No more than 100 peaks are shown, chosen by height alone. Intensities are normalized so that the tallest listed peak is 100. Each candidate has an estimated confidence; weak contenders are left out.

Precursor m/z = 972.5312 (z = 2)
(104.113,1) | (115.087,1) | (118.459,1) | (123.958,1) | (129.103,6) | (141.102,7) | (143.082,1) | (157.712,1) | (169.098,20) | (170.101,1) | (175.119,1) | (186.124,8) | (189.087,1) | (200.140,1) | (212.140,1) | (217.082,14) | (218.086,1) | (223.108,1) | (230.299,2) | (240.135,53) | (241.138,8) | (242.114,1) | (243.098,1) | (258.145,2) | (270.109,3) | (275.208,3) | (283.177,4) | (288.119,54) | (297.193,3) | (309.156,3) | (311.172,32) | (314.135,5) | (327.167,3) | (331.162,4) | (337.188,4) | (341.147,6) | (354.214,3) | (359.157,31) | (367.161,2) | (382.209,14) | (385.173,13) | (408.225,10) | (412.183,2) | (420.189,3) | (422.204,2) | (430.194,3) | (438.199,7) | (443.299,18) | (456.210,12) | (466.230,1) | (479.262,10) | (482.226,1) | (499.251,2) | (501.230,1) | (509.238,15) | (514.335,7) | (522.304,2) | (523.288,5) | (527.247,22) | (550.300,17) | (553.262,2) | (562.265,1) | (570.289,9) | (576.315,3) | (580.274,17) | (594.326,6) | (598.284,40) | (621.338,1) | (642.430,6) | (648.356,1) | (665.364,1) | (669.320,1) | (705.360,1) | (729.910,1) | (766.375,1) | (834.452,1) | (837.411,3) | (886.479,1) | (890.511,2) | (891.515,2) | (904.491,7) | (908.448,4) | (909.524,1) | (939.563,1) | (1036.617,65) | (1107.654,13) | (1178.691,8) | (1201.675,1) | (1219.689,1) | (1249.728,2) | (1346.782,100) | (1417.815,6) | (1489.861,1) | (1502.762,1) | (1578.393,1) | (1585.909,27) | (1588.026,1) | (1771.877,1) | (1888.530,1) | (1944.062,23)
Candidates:
1. SEAAPAAPAAAPPAEKAPAKK [99%]
Mods: none | Elemental formula: C86H142N24O27 | Calculated monoisotopic mass: 1943.0476 Da | Precursor mass error: +0.1 ppm | Share of listed intensity explained: 85% | Bonds covered: 15 of 20 | Protein: Histone H1.2 (H1-2, P15864) | Location: 2-22 | Neutral mass: 1943.048 Da | Order taken from the database: S1-E2, P13-E15, P18-A19
Explained peaks: 115.087 [AA-CO internal], 129.103 [y1-H2O], 141.102 [AP-CO internal], 143.082 [AA internal], 169.098 [AP internal], 170.101 [AP internal M+1], 189.087 [a2], 200.140 [KA internal], 217.082 [b2], 218.086 [b2 M+1], 240.135 [AAP internal], 241.138 [AAP internal M+1], 258.145 [EK internal], 270.109 [b3-H2O], 275.208 [y2], 288.119 [b3], 297.193 [KAP internal], 311.172 [AAPA internal], 331.162 [a4], 337.188 [PAAP internal], 341.147 [b4-H2O], 359.157 [b4], 408.225 [PAAPA internal], 438.199 [b5-H2O], 443.299 [y4], 456.210 [b5], 479.262 [PAAPAA internal], 499.251 [a6], 509.238 [b6-H2O], 514.335 [y5], 523.288 [PPAEK internal], 527.247 [b6], 570.289 [a7], 580.274 [b7-H2O], 594.326 [PPAEKA internal], 598.284 [b7], 642.430 [y6], 766.375 [b9], 837.411 [b10], 908.448 [b11], 939.563 [y9], 1036.617 [y10], 1107.654 [y11], 1178.691 [y12], 1249.728 [y13], 1346.782 [y14], 1417.815 [y15], 1585.909 [y17], 1944.062 [p]

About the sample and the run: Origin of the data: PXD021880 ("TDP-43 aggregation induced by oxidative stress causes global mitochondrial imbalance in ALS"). The specimen is from Mus musculus. Proteins were subjected to digestion with trypsin. Tandem mass spectra were obtained on Q Exactive HF. These are deconvoluted peaks, so an ion of higher charge, the precursor included, can appear at its 1+ m/z.